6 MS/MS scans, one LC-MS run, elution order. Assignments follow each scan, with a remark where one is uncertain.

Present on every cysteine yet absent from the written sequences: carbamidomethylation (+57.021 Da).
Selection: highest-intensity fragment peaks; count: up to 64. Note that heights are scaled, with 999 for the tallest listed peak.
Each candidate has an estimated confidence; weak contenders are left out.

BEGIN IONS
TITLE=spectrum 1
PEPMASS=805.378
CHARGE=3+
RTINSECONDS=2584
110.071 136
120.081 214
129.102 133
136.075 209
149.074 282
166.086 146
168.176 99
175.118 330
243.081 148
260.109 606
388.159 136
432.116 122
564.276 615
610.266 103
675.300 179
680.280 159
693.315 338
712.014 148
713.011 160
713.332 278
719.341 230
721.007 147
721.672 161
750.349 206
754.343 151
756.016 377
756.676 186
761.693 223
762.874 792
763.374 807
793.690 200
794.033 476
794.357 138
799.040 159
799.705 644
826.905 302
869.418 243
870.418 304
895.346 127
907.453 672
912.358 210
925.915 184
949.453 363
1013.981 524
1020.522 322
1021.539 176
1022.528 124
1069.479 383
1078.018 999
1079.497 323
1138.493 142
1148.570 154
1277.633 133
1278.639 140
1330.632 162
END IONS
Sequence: MQQENMKPQEQLTLEPYER and a sodium ion in place of a proton (+21.982 Da), position not fixed by the fragments
Probability: 0.90
Also possible: n/a
Labelled peaks: 136.075: Imm-Y | 175.118: y1 | 243.081: b2-NH3 | 260.109: b2 | 388.159: b3 | 564.276: y4 | 675.300: y5-H2O | 693.315: y5 | 754.343: b12²⁺ | 761.693: y18³⁺ | 762.874: y12²⁺ | 763.374: y12²⁺ iso1 | 799.705: prec-NH3³⁺ | 826.905: y13²⁺ | 907.453: y7 | 925.915: b15²⁺ | 949.453: y15²⁺ | 1013.981: y16²⁺ | 1020.522: y8 | 1069.479: y17-NH3²⁺ | 1078.018: y17²⁺

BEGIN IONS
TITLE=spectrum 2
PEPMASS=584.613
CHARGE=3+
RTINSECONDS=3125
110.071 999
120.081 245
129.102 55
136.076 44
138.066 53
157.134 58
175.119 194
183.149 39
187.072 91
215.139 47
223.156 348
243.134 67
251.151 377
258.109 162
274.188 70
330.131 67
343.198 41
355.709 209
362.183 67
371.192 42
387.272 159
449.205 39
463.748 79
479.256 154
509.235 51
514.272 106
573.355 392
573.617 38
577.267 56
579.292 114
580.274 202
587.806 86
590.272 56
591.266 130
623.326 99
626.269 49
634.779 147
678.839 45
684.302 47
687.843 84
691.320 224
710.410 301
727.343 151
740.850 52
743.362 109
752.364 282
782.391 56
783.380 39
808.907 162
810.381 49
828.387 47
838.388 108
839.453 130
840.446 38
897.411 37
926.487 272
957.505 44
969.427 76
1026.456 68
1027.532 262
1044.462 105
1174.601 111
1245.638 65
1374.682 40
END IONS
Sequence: ADAILGNQMFTHYDR
Probability: 0.99
Also possible: n/a
Formula: C76H114N22O24S
Bond coverage: 9 of 14
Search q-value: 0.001
Labelled peaks: 110.071: Imm-H | 120.081: Imm-F | 136.076: Imm-Y | 175.119: y1 | 187.072: b2 | 258.109: b3 | 343.198: a4 | 371.192: b4 | 590.272: y4 | 626.269: y10-NH3²⁺ | 634.779: y10²⁺ | 691.320: y5 | 783.380: y13²⁺ | 838.388: y6 | 897.411: b9-NH3 | 969.427: y7

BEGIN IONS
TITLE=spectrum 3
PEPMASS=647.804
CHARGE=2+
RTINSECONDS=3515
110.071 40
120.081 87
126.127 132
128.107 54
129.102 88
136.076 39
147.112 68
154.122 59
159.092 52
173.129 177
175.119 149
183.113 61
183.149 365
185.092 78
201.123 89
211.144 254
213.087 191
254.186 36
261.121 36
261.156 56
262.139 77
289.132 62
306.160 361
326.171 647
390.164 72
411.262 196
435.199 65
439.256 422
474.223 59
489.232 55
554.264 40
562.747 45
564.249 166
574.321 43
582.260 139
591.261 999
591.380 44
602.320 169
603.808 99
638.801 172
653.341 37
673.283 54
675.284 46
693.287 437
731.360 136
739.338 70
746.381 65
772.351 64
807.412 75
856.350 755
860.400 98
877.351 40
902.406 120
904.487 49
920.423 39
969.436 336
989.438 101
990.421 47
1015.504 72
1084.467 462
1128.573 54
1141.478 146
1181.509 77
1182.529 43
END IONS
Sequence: [Delta:H(2)C(2)]-VAELYEEEMR
Probability: 0.90
Also possible: n/a
Bond coverage: 7 of 9
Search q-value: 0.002
Labelled peaks: 136.076: Imm-Y | 175.119: y1 | 289.132: y2-NH3 | 306.160: y2 | 326.171: b3 | 411.262: a4 | 435.199: y3 | 439.256: b4 | 564.249: y4 | 574.321: a5 | 602.320: b5 | 638.801: prec-H2O²⁺ | 675.284: y5-H2O | 693.287: y5 | 731.360: b6 | 856.350: y6 | 860.400: b7 | 969.436: y7 | 989.438: b8

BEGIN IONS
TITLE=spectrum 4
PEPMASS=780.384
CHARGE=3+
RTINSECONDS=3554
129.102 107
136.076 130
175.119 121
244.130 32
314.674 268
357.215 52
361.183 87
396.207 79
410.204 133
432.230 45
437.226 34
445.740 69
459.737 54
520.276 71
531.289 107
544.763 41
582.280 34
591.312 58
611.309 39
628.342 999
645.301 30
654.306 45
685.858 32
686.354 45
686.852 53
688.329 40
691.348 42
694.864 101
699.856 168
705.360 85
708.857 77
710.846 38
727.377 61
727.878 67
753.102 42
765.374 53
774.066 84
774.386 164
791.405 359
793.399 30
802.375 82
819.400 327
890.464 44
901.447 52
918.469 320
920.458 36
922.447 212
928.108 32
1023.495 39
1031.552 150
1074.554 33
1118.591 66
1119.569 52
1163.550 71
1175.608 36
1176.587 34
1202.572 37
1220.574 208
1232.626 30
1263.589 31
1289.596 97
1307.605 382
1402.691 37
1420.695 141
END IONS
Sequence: unknown

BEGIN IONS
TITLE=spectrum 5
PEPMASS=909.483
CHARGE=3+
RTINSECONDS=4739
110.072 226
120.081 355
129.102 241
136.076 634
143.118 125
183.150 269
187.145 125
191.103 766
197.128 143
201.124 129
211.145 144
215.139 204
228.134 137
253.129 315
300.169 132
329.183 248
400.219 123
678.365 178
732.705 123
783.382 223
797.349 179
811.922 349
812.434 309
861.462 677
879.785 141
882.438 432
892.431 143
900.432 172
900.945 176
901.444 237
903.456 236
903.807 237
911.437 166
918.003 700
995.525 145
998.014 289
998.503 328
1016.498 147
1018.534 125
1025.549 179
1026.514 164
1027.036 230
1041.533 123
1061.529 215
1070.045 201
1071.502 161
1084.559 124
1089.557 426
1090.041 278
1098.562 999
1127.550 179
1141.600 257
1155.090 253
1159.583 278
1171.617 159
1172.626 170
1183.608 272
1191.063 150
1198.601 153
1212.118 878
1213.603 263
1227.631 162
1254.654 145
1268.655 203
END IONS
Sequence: WLLQHTEYRPQVAVICGSGLGGLTA
Probability: 0.90
Also possible: n/a
Formula: C122H192N34O35S
Bond coverage: 14 of 24
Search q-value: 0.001
Labelled peaks: 110.072: Imm-H | 136.076: Imm-Y | 187.145: int(LT-CO) | 191.103: y2 | 197.128: int(LT-H2O) | 215.139: int(LT) | 228.134: int(QV) | 300.169: b2 | 329.183: int(GGLT) | 400.219: y5-H2O | 678.365: b5 | 811.922: b13²⁺ | 861.462: b14²⁺ | 892.431: y10 | 903.456: prec-H2O³⁺ | 903.807: prec-NH3³⁺ | 918.003: b15²⁺ | 998.014: b16²⁺ | 1016.498: y20-NH3²⁺ | 1026.514: b17²⁺ | 1061.529: b18-NH3²⁺ | 1070.045: b18²⁺ | 1084.559: y21-H2O²⁺ | 1089.557: b19-H2O²⁺ | 1090.041: b19-NH3²⁺ | 1098.562: b19²⁺ | 1155.090: b20²⁺ | 1183.608: b21²⁺ | 1212.118: b22²⁺ | 1227.631: b9 | 1268.655: b23²⁺

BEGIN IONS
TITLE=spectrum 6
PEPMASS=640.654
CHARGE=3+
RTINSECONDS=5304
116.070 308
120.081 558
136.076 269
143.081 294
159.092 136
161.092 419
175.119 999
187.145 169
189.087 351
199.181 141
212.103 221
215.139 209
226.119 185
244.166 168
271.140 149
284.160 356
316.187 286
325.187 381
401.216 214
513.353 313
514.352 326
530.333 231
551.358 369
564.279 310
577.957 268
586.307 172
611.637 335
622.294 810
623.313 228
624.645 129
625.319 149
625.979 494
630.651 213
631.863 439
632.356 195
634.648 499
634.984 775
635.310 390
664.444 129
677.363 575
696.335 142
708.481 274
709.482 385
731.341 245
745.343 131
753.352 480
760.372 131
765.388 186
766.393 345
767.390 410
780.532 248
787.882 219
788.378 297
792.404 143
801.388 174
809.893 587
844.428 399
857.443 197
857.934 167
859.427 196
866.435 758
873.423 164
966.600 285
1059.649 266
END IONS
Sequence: STLINSLFLTDLYPER, carrying a calcium ion in place of two protons (+37.947 Da) at an undetermined site
Probability: 0.90
Also possible: n/a
Labelled peaks: 120.081: Imm-F | 136.076: Imm-Y | 161.092: a2 | 175.119: y1 | 189.087: b2 | 284.160: b3-H2O | 401.216: y3 | 564.279: y4 | 577.957: y14³⁺ | 634.648: prec-H2O³⁺ | 634.984: prec-NH3³⁺ | 677.363: y5 | 696.335: y11²⁺ | 753.352: y12²⁺ | 801.388: y13-NH3²⁺ | 809.893: y13²⁺ | 866.435: y14²⁺

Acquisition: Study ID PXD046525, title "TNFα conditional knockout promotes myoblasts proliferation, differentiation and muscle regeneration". The sample material stems from Mus musculus. The study asks how loss of TNFα in muscle affects myoblast differentiation and which proteins in the TNFα pathway change. Primary myoblasts from floxed control and TNFα conditional knockout mice were differentiated for 2 days, and their nuclear and cytoplasmic proteins were profiled separately. Nuclear/cytoplasmic protein kit extraction, sonication, acetone precipitation, trypsin digestion, DTT/IAA; nanoLC (EASY-nLC 1200, 25 cm C18, 90 min gradient) on Orbitrap Exploris 480 with FAIMS (-45/-65 V), DDA top-25 HCD. Sample conditions: material: primary myoblasts; genotype: floxed control (Tnf flox); time: 2 days differentiation; extract: nuclear protein fraction. Digestion of the proteins employed trypsin. The measurements used Orbitrap Exploris 480 as the mass spectrometer and HCD for fragmentation.